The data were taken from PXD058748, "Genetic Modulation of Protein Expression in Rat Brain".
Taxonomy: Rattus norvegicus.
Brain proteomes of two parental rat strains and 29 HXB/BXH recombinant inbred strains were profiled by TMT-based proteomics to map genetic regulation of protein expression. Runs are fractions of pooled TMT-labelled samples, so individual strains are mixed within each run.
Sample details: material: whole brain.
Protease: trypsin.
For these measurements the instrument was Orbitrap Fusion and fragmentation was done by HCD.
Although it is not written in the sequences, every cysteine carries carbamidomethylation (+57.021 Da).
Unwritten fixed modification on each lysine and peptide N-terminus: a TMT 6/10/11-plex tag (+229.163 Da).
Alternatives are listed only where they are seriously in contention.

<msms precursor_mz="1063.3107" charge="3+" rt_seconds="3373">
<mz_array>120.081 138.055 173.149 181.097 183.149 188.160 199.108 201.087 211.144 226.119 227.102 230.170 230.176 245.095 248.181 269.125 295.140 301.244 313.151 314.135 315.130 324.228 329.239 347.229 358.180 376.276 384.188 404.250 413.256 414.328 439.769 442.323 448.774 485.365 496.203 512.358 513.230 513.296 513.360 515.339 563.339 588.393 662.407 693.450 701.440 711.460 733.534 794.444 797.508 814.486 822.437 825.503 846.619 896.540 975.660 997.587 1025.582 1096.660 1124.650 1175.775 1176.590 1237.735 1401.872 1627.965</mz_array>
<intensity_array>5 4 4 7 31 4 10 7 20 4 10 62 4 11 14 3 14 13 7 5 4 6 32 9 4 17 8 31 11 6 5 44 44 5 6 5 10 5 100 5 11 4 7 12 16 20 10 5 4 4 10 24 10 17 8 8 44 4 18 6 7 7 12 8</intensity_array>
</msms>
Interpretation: VIAPTNAEVLPILPEPESLELKK - 99%
Bonds covered: 16 of 22 | Protein match: MAP kinase-activating death domain protein (Madd, O08873) | Location: 403-425
Labelled peaks: 376.276 [y1] | 733.534 [y2] | 846.619 [y3] | 975.660 [y4] | 1175.775 [y6] | 588.393 [y6^2] | 1401.872 [y8] | 701.440 [y8^2] | 1627.965 [y10] | 814.486 [y10^2] | 329.239 [b1] | 442.323 [b2] | 513.360 [b3] | 711.460 [b5] | 825.503 [b6] | 896.540 [b7] | 1025.582 [b8] | 1124.650 [b9] | 1237.735 [b10] | 693.450 [b5-H2O] | 301.244 [a1] | 414.328 [a2] | 485.365 [a3] | 797.508 [a6] | 997.587 [a8] | 1096.660 [a9] | 181.097 [int PT-H2O] | 183.149 [int LP-CO] | 199.108 [int PT] | 201.087 [int AE] | 211.144 [int LP] | 227.102 [int PE] | 295.140 [int PTN-H2O] | 313.151 [int PTN] | 314.135 [int PES] | 315.130 [int NAE] | 324.228 [int LPI] | 384.188 [int APTN] | 513.230 [int PTNAE] | 230.170 [tag ion]